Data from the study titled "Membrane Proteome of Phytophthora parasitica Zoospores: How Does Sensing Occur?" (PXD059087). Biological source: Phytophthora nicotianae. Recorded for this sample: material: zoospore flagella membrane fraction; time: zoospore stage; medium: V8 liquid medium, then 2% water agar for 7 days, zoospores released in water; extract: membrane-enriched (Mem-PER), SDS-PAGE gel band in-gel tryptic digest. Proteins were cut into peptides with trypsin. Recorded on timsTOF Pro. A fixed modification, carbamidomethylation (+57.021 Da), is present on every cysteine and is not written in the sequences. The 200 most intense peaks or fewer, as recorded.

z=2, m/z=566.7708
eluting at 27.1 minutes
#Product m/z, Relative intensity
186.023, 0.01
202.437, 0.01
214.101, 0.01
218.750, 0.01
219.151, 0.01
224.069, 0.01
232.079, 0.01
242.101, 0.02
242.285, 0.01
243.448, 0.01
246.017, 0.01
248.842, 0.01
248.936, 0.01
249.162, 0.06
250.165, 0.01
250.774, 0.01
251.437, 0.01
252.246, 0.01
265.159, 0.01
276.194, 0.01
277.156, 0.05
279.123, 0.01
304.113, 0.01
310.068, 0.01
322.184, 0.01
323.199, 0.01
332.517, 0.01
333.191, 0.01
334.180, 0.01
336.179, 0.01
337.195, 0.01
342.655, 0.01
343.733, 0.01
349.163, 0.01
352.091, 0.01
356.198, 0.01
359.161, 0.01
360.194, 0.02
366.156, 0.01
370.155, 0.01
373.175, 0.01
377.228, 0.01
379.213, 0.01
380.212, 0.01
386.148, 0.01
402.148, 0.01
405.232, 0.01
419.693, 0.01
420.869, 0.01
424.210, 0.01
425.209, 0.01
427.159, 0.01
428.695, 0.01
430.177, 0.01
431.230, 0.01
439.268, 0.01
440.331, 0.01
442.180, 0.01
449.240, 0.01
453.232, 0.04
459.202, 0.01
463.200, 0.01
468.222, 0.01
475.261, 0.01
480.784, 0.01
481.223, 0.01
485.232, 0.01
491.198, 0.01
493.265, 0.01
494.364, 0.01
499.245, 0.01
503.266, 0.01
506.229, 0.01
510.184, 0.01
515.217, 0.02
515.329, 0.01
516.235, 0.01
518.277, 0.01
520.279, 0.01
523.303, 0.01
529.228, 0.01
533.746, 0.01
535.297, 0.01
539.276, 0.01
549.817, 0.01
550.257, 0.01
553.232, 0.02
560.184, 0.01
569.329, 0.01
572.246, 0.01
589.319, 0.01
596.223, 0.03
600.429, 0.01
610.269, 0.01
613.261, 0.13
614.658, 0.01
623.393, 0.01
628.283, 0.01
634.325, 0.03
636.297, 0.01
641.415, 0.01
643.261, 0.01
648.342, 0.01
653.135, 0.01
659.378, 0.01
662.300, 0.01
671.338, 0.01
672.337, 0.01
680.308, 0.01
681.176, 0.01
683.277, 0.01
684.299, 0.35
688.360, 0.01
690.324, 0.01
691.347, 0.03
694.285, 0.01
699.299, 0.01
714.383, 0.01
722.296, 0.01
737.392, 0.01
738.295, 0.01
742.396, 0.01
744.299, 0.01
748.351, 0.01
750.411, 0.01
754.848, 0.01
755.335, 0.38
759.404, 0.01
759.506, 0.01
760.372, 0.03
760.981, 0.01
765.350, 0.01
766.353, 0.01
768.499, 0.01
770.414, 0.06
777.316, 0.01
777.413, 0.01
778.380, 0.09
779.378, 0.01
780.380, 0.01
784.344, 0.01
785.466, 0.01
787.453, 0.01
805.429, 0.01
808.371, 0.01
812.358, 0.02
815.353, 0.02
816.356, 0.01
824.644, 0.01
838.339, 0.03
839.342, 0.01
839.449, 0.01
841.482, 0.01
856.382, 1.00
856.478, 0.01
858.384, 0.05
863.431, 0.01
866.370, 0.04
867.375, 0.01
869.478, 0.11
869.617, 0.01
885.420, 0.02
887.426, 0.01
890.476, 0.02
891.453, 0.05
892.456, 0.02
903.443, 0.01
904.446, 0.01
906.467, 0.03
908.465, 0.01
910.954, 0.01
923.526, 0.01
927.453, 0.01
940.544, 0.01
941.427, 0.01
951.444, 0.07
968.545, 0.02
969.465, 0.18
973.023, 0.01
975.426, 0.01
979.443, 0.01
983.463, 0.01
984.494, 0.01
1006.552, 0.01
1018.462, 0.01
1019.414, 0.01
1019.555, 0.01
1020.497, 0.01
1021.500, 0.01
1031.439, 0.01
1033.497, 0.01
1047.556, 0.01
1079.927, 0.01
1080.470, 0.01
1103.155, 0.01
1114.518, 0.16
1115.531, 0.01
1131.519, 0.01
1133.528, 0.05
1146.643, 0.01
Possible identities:
1. YLTAACMFR | 0.99
Chemical formula: C50H77N13O13S2
Error: +5.8 ppm
Cleavages seen: 6 of 8
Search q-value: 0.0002
Residues whose order the peaks leave open: M7-R9
Peak assignments: 453.232 y3 | 613.261 y4 | 684.299 y5 | 342.655 y5++ | 755.335 y6 | 856.382 y7 | 428.695 y7++ | 969.465 y8 | 277.156 b2 | 449.240 b4 | 520.279 b5 | 680.308 b6 | 419.693 y7-H2O++ | 360.194 b3-H2O | 431.230 b4-H2O | 662.300 b6-H2O | 249.162 a2 | 510.184 int ACMF | 250.165 a2 13C